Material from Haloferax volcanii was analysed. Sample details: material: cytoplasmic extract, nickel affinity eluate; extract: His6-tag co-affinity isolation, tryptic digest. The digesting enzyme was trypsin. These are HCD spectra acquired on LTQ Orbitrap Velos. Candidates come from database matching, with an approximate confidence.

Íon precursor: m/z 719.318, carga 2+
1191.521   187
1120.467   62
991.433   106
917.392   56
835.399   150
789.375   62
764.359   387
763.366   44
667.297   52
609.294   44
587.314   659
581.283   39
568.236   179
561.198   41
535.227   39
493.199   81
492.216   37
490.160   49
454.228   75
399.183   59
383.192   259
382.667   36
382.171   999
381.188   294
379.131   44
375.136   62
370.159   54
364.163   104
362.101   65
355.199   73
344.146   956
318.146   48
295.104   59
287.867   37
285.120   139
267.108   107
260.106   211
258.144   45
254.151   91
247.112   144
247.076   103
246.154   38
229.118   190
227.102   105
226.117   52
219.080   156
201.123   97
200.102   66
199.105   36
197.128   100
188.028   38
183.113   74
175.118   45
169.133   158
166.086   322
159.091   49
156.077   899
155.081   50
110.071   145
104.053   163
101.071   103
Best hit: IDDMQAPVGEPQ[+0.9840]H
How sure: 99%
Molecular formula: C60H92N16O23S
Share of listed intensity explained: 68%
Neutral mass: 1436.621 Da
Residues the ladder does not order: I1-D2, M4-Q5, P7-V8, G9-E10
Labelled peaks: 382.171 [y3]; 344.146 [b3]; 156.077 [y1]; 764.359 [y7]; 383.192 [int(PVGE)]; 260.106 [int(MQ)]; 229.118 [b2]; 1191.521 [y11-H2O]; 568.236 [y5]; 104.053 [imm. M]; 169.133 [int(PV-CO)]; 219.080 [int(DM-CO)]; 835.399 [y8]; 110.071 [imm. H]; 285.120 [y2]; 267.108 [y2-H2O]; 227.102 [int(EP)]; 364.163 [y3-H2O]; 247.076 [int(DM)]; 101.071 [imm. Q]; 197.128 [int(PV)]; 201.123 [a2]; 254.151 [int(PVG)]; 493.199 [y4-H2O]; 200.102 [int(QA)]; 362.101 [int(DDM)]; 375.136 [int(DMQ)]; 490.160 [int(DDMQ)]